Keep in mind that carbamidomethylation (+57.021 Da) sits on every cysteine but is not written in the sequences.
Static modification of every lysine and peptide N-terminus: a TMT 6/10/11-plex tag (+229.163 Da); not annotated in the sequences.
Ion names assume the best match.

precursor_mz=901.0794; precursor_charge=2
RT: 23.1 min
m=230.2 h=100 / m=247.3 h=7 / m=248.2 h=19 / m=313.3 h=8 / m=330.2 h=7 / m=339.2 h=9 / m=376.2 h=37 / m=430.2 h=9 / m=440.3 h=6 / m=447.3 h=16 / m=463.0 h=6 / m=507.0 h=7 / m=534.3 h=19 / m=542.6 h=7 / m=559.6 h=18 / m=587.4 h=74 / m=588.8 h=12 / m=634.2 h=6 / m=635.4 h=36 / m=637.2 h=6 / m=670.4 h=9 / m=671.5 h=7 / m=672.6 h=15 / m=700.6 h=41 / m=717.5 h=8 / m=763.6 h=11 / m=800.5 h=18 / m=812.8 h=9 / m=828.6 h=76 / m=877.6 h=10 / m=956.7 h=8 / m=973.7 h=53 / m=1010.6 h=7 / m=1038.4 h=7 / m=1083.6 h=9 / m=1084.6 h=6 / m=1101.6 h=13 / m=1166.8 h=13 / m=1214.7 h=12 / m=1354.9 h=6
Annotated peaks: y_1 = 376.2 | y_2 = 447.3 | y_3 = 534.3 | a_1 = 559.6 | b_1 = 587.4 | y_4 = 635.4 | a_2 = 672.6 | b_2 = 700.6 | y_5 = 763.6 | a_3 = 800.5 | b_3 = 828.6 | y_7 = 973.7 | a_5 = 1010.6 | y_8-H2O = 1083.6 | y_8 = 1101.6 | b_6 = 1166.8 | y_9 = 1214.7 | b_8 = 1354.9
Match: KLQPIQTSAK
P(correct): 99%
Other possibilities: -
Modifications: only the fixed ones
Calculated monoisotopic mass: 1800.1442 Da
Bonds covered: 8 of 9
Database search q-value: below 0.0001
Neutral mass: 1800.144 Da
Order not fixed by the main ion series: P4-I5

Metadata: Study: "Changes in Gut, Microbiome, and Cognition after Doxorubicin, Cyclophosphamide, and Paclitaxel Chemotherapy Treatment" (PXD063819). The origin of the sample is Mus musculus. Mice were treated with chemotherapy (doxorubicin, cyclophosphamide and paclitaxel) to relate intestinal inflammation, gut microbiome changes and cognitive changes. Proteins were quantified in one TMT multiplex combining treated and control samples, split into basic-pH super-fractions. Protease used: trypsin. MS used: Orbitrap Eclipse. The fragment scans are low resolution (about ±0.5 m/z).